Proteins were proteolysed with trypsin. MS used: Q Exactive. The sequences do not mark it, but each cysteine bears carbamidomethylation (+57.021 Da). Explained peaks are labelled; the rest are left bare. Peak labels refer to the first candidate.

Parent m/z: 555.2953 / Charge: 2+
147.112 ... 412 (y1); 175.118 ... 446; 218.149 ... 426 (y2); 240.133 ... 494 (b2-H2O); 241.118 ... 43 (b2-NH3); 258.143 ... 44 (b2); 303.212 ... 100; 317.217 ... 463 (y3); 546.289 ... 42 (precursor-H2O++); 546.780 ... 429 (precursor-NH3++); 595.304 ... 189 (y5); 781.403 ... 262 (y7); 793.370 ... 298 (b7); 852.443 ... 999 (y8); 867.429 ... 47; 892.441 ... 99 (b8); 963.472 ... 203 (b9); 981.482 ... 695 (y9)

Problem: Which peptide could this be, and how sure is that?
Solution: KQ(deam)ASVYDVAK [high, 99%]

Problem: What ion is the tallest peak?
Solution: Peak m/z 852.443 -> y8: the last 8 residues (ASVYDVAK), charge 1+.